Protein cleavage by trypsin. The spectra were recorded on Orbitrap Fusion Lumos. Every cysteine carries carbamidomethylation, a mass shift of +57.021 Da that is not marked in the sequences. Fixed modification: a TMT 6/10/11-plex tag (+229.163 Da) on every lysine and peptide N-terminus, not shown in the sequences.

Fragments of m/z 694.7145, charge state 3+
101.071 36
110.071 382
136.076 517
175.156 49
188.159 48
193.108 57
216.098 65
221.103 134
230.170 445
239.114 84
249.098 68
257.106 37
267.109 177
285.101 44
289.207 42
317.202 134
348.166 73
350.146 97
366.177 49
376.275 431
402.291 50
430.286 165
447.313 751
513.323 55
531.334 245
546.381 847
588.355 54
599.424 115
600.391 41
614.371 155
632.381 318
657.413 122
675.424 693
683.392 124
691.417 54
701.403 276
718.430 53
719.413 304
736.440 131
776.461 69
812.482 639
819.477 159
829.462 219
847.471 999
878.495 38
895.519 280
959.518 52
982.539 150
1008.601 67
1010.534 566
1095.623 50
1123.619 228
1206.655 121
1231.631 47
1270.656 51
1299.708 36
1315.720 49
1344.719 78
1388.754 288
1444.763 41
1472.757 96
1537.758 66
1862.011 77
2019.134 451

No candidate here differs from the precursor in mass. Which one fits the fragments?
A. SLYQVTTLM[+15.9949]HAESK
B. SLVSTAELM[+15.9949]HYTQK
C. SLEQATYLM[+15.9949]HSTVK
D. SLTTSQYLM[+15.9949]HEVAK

Best fit: D
b and y ions that find a matching peak: 3 for A, 3 for B, 3 for C and 15 for D.

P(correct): 99%
Fragment annotation:
  847.471 b6
  546.381 y3
  447.313 y2
  675.424 y4
  812.482 y5
  1010.534 b7
  136.076 immonium Y
  230.170 intact tag
  376.275 y1
  110.071 immonium H
  632.381 b4
  719.413 b5
  895.519 y6-CH4SO
  701.403 b5-H2O
  531.334 b3
  1123.619 b8
  829.462 b6-H2O
  267.109 internal-HE
  430.286 b2
  819.477 a6
  614.371 b4-H2O
  982.539 a7
  317.202 b1
  657.413 y4-H2O
  1206.655 b9-CH4SO
  1472.757 b11-CH4SO
  239.114 internal-HE-CO
  348.166 internal-HEV-H2O
  249.098 internal-HE-H2O
  1008.601 y7-CH4SO
  216.098 internal-SQ
  513.323 b3-H2O
  691.417 a5
  959.518 y6
  1270.656 b9
  1095.623 a8
  402.291 a2
  366.177 internal-HEV
  285.101 internal-M[+15.9949]H
  289.207 a1
  257.106 internal-M[+15.9949]H-CO
  101.071 immonium Q